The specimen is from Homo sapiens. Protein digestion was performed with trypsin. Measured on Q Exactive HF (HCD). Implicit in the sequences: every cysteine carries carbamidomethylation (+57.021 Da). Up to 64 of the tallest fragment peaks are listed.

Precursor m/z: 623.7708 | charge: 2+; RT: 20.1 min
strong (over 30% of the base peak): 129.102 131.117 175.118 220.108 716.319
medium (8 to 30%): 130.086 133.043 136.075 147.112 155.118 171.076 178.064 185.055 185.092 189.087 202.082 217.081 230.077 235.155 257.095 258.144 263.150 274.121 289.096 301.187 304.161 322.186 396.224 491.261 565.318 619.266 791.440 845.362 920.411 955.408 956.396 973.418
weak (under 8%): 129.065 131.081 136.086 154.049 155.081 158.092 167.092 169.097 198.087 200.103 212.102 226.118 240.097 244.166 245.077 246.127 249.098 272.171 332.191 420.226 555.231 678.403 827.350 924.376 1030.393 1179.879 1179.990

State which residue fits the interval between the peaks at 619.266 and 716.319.
The difference is 97.053, which corresponds to proline (P), residue mass 97.053.

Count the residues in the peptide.
Peptide length = 10 residues.

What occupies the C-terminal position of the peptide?
The residue is arginine (R).

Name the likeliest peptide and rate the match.
LCQEPGEEER
Estimated probability: 99%

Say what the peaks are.
* 133.043 = Imm-C(cam)
* 158.092 = y(1)-NH3
* 175.118 = y(1)
* 246.127 = a(2)
* 274.121 = b(2)
* 304.161 = y(2)
* 619.266 = y(5)
* 716.319 = y(6)
* 827.350 = y(7)-H2O
* 845.362 = y(7)
* 955.408 = y(8)-H2O
* 956.396 = y(8)-NH3
* 973.418 = y(8)